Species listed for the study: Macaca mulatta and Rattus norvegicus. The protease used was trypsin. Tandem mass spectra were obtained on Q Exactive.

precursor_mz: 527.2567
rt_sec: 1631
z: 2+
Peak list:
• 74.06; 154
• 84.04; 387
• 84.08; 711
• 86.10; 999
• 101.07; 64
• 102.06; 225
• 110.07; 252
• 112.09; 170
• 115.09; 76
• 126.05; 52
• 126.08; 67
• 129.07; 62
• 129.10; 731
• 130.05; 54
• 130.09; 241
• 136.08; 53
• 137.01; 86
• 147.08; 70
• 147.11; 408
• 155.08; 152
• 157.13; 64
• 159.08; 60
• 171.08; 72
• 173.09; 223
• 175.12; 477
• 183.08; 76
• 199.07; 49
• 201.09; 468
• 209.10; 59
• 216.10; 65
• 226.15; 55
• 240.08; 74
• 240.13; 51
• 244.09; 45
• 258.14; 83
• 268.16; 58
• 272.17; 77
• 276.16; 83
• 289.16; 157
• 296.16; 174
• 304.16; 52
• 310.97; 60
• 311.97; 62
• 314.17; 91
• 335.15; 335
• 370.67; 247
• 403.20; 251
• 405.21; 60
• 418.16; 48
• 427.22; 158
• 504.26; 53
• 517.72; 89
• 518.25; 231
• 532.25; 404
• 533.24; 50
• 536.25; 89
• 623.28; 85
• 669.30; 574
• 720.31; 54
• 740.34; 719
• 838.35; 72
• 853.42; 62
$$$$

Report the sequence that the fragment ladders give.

Precursor record: m/z 527.2567 | charge 2+ | neutral mass 1052.499 Da.

Here is the y series, read from the C-terminus and starting from water plus a proton (19.018):
y1 175.12: +156.10 = R
y2 289.16: +114.04 = N
y3 403.20: +114.04 = N
y4 532.25: +129.05 = E
y5 669.30: +137.05 = H
y6 740.34: +71.04 = A
y7 853.42: +113.08 = L/I
From the end of the y ladder to the whole peptide (MH+): 200.09 = tentatively A + E, order unknown

b series | from N-terminus | start H+ (1.007):
b2 201.09: +200.08 = tentatively A + E, order unknown
b3 314.17: +113.08 = L/I

Result: <gap 200.08>LAHENNR, incomplete where a mass is shown. L is written for L/I.

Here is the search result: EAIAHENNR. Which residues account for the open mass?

EA weighs 200.080, for the gap of 200.08.
The peptide's calculated mass is 1052.500 Da.

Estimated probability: 0.99
Peak annotations:
m/z 86.10: Imm-L/I
m/z 740.34: y6
m/z 669.30: y5
m/z 175.12: y1
m/z 201.09: b2
m/z 532.25: y4
m/z 84.04: Imm-E-H2O
m/z 335.15: y5 2+
m/z 110.07: Imm-H
m/z 403.20: y3
m/z 370.67: y6 2+
m/z 518.25: parent-H2O 2+
m/z 102.06: a1
m/z 173.09: a2
m/z 296.16: b3-H2O
m/z 112.09: Imm-R-NH3
m/z 427.22: y7 2+
m/z 289.16: y2
m/z 314.17: b3
m/z 183.08: b2-H2O
m/z 216.10: internal-EN-CO
m/z 853.42: y7
m/z 209.10: internal-AH
m/z 504.26: b5-H2O
m/z 244.09: internal-EN